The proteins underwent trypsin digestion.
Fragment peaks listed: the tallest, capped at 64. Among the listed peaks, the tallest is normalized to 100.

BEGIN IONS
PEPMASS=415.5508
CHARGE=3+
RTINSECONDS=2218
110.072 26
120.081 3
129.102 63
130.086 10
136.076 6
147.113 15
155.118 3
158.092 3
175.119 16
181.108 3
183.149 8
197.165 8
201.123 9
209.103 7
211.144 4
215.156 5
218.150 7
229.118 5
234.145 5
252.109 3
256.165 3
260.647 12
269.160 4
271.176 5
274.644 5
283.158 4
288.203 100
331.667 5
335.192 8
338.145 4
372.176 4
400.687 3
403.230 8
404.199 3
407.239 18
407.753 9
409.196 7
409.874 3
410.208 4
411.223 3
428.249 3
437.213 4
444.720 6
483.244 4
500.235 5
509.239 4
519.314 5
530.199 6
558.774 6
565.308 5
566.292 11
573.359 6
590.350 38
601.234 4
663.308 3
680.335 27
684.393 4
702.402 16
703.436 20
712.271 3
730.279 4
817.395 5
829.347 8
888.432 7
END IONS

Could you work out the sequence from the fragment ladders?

The 3+ precursor ion, m/z 415.5508, has neutral mass 1243.631 Da.

The y ladder begins at 19.018 (water plus a proton) and is read from the C-terminus:
y1 175.119: +156.101 = R
y2 288.203: +113.084 = L/I
y3 403.230: +115.027 = D
y4 566.292: +163.062 = Y
y5 680.335: +114.043 = N
y6 817.395: +137.060 = H
y7 888.432: +71.037 = A
From the final y ion to the whole peptide (MH+): 356.21 = an unresolved gap

Take a proton (1.007) as the start and read the b series from the N-terminus:
b ion 428.249: +427.242 = an unresolved gap
b ion 565.308: +137.059 = H

Combined: {356.21}AHNYDLR. These steps give only the mass of each gap. L = Leu or Ile.

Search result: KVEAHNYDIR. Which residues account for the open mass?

KVE weighs 356.206, for the gap of 356.21.
Total: 1243.631 Da calculated, 1243.631 Da from the precursor.

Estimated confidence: 99%
Peak assignments:
* 288.20 = y2
* 680.34 = y5
* 110.07 = H immonium
* 175.12 = y1
* 566.29 = y4
* 201.12 = internal VE-CO
* 403.23 = y3
* 209.10 = internal AH
* 409.20 = y6²⁺
* 888.43 = y7
* 136.08 = Y immonium
* 530.20 = internal HNYD
* 444.72 = y7²⁺
* 558.77 = y9²⁺
* 229.12 = internal VE
* 274.64 = b5-NH3²⁺
* 565.31 = b5
* 331.67 = b6-NH3²⁺
* 271.18 = y2-NH3
* 500.24 = y8-H2O²⁺
* 817.40 = y6
* 509.24 = y8²⁺
* 338.15 = internal EAH
* 283.16 = b5²⁺
* 410.21 = parent-NH3³⁺+i
* 211.14 = b2-NH3
* 437.21 = internal VEAH
* 181.11 = internal AH-CO
* 400.69 = y6-NH3²⁺
* 252.11 = internal HN
* 158.09 = y1-NH3
* 409.87 = parent-NH3³⁺
* 428.25 = b4
* 663.31 = y5-NH3
* 411.22 = b4-NH3